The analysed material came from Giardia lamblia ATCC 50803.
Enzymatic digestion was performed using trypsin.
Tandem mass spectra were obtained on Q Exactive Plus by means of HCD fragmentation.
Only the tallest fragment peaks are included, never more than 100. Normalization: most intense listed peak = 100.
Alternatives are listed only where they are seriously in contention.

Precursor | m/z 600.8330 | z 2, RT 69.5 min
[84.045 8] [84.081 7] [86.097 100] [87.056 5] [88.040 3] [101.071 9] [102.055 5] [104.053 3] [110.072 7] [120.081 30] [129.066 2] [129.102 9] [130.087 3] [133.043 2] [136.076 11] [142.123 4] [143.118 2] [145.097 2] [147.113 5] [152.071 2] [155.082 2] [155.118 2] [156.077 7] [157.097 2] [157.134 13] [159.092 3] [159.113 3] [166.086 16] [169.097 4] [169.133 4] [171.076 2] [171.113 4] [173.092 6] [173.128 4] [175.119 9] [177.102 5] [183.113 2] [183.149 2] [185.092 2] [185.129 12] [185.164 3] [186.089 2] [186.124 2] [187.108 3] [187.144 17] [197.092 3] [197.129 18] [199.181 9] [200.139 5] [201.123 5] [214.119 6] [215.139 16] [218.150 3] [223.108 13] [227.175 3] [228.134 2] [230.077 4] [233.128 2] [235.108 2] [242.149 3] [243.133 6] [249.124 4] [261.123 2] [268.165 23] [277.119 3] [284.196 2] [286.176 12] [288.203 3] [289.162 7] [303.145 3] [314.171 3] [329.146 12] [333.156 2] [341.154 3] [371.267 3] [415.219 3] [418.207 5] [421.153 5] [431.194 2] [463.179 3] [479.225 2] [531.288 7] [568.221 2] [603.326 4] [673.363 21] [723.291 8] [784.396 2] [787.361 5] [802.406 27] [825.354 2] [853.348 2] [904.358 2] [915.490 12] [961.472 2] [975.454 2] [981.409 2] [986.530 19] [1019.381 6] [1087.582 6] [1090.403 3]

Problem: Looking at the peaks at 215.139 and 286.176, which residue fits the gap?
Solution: Observed 71.037, residue mass 71.037, matched to alanine (A).

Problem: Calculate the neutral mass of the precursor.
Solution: Applying (m/z − 1.00728) × 2 yields 1199.651 Da.

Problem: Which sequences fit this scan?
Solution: ITALEAALENR
Certainty: 99%
Also possible: none in contention

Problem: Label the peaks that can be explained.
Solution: 84.045 imm. E-H2O, 86.097 imm. L/I, 87.056 imm. N, 102.055 imm. E, 145.097 TA-CO internal, 155.082 TA-H2O internal, 157.134 AL-CO internal, 173.092 TA internal, 175.119 y1, 185.129 AL internal, 187.144 a2, 197.129 b2-H2O, 215.139 b2, 243.133 LE internal, 268.165 b3-H2O, 286.176 b3, 289.162 y2, 314.171 ALE internal, 415.219 TALE internal, 418.207 y3, 531.288 y4, 673.363 y6, 784.396 y7-H2O, 802.406 y7, 915.490 y8, 986.530 y9, 1087.582 y10